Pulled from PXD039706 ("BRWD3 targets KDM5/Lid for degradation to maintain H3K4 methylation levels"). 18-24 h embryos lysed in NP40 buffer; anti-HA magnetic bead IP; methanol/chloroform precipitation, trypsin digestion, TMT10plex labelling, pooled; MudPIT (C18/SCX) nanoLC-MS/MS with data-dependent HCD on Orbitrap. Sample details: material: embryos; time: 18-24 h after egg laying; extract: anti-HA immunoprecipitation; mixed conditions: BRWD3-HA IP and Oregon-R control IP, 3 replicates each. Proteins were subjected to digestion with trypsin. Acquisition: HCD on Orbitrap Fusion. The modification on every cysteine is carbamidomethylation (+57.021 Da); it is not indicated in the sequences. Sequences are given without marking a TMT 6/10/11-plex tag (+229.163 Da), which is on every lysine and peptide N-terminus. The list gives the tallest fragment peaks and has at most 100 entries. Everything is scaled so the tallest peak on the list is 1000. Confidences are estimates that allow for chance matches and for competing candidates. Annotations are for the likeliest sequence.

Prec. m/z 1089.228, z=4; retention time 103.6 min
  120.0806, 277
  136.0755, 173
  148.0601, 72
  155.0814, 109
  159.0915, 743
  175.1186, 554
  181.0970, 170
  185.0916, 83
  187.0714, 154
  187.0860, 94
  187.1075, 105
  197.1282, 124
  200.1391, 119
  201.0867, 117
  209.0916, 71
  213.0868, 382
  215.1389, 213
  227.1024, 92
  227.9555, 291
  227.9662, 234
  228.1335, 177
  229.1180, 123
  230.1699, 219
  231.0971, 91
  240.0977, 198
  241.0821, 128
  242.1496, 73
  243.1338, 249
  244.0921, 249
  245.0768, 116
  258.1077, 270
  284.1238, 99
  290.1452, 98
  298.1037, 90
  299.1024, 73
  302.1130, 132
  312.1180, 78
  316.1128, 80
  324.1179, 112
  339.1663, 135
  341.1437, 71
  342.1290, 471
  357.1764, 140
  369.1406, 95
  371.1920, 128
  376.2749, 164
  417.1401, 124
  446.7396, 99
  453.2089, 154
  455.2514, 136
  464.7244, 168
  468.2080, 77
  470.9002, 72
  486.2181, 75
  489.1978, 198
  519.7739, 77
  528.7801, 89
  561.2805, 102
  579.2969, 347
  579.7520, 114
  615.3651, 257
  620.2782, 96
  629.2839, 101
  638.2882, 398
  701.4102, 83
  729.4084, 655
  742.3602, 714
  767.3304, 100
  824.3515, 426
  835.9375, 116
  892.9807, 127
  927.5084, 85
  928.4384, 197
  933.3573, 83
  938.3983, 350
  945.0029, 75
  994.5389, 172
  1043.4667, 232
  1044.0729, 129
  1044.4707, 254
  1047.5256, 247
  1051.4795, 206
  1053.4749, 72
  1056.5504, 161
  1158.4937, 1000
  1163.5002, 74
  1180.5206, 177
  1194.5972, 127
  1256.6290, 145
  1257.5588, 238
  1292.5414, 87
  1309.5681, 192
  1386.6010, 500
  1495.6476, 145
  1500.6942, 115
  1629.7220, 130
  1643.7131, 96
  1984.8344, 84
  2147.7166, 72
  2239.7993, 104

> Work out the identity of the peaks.
175.1186 y1 +R | 290.1452 y2 +D | 453.2089 y3 +Y | 638.2882 y5 +GQ | 767.3304 y6 +E | 824.3515 y7 +G | 938.3983 y8 +N | 1051.4795 y9 +L | 1180.5206 y10 +E | 1309.5681 y11 +E | 1495.6476 y12 +W | 579.2969 b3 +FSD | 742.3602 b4 +Y | 928.4384 b5 +W | 1043.4667 b6 +D | 1158.4937 b7 +D | 1257.5588 b8 +V | 1386.6010 b9 +E | 620.2782 y5-H2O | 1163.5002 y10-NH3 | 1292.5414 y11-NH3 | 561.2805 b3-H2O | 185.0916 int PD-CO | 187.0714 int EG | 200.1391 int QV-CO | 201.0867 int AE | 209.0916 int EP-H2O | 213.0868 int PD | 215.1389 int EL-CO | 227.1024 int EP | 228.1335 int QV | 229.1180 int VE | 240.0977 int EQ-H2O | 243.1338 int EL | 244.0921 int GEG | 245.0768 int DE | 258.1077 int EQ | 298.1037 int EEG-H2O | 302.1130 int WD | 316.1128 int EEG | 324.1179 int EPD-H2O | 339.1663 int EQV-H2O | 342.1290 int EPD | 357.1764 int EQV | 371.1920 int LEQ | 417.1401 int WDD | 486.2181 int EQVE | 489.1978 int PDEF | 120.0806 immonium F | 136.0755 immonium Y | 159.0915 immonium W | 230.1699 cleaved tag | 1044.4707 b6 M+1

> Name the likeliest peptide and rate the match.
1) FSDYWDDVELEQVEEGAEPDEFWEELNGEGQYDR	firm, 99%

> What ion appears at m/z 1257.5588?
Identity of m/z 1257.5588: b8 - the first 8 residues (FSDYWDDV), charge 1+.

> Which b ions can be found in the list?
b3, b4, b5, b6, b7, b8 and b9.

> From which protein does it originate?
Gelsolin (Gel, Q07171), residues 631 to 664.